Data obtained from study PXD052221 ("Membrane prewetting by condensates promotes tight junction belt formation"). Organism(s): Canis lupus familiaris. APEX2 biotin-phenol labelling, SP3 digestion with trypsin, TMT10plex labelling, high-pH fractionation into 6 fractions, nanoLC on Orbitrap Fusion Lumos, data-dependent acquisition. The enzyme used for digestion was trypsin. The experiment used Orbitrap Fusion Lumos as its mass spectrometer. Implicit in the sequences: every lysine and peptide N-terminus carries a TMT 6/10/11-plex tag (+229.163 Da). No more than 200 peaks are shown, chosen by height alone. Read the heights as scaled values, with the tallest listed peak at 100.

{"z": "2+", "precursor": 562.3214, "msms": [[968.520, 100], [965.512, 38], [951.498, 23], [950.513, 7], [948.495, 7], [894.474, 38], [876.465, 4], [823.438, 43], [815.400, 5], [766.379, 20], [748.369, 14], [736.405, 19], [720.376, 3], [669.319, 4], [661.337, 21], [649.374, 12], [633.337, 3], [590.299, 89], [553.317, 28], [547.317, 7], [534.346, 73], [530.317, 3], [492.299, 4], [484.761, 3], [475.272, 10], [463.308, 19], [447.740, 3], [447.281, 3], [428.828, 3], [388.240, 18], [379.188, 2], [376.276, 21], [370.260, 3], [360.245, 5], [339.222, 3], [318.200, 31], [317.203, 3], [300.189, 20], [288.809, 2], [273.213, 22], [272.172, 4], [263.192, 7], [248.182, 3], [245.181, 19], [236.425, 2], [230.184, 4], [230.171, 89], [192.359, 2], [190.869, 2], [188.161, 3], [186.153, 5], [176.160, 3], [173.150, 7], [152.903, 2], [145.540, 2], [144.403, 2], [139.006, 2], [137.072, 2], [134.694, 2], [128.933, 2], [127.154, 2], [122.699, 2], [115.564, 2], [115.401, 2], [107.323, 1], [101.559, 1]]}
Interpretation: ASSDASK [secure]
Mods: only the fixed ones | Formula: C41[13C]8H84N10[15N]2O17 | Calculated mass: 1122.6286 Da | Precursor mass error: -0.4 ppm | Bonds covered: 6 of 6 | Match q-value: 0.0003 | From protein: Filamin B (FLNB, A0A8C0PEU4) | Order taken from the database: none
Annotation: 230.171 (whole tag); 590.299 (b4); 534.346 (y3); 823.438 (y6); 553.317 (p-H2O++); 273.213 (a1); 661.337 (b5); 376.276 (y1); 736.405 (y5); 463.308 (y2); 388.240 (b2); 748.369 (b6); 649.374 (y4); 475.272 (b3); 360.245 (a2); 720.376 (a6); 447.281 (a3)